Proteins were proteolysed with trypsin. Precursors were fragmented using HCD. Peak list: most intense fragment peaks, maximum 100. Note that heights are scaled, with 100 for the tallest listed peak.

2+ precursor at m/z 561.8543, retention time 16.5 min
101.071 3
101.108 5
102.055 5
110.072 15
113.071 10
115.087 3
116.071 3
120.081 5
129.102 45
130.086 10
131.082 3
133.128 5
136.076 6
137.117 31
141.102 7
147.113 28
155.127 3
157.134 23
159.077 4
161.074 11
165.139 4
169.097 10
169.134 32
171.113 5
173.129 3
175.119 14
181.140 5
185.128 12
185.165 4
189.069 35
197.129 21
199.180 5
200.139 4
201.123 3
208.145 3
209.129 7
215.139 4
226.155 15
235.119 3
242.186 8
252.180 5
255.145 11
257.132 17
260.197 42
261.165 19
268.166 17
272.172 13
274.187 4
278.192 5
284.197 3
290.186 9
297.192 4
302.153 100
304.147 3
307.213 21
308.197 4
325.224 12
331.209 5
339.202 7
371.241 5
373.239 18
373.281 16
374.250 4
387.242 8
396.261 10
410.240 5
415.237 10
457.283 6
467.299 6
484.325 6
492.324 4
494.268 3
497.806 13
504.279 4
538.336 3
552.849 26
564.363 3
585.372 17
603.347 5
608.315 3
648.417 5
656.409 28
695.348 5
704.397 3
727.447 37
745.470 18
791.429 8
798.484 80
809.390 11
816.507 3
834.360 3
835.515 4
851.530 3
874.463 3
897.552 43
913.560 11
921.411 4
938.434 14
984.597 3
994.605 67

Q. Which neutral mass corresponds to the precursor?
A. 1121.694 Da, obtained as 2 × (m/z − 1.00728).

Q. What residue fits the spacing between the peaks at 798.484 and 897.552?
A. Gap of 99.068 observed, consistent with residue mass 99.068 for valine (V).

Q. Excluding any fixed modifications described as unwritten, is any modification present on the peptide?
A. No, there is none to report.

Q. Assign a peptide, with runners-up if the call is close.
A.
1. KPVAAATIVPR, confident

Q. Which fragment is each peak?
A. 798.48 (y8), 994.61 (y10), 897.55 (y9), 727.45 (y7), 656.41 (y6), 552.85 (precursor-H2O 2+), 307.21 (b3-H2O), 585.37 (y5), 268.17 (internal PVA), 226.16 (b2), 175.12 (y1), 272.17 (y2), 497.81 (y10 2+), 325.22 (b3), 255.15 (y2-NH3), 396.26 (b4), 339.20 (internal PVAA), 209.13 (b2-NH3), 467.30 (b5), 484.33 (y4), 410.24 (internal PVAAA), 371.24 (y3), 101.11 (a1), 308.20 (b3-NH3), 208.15 (b2-H2O), 538.34 (b6), 851.53 (b9)

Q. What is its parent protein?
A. NAC-alpha domain-containing protein 1 (NACAD, O15069), residues 578 to 588.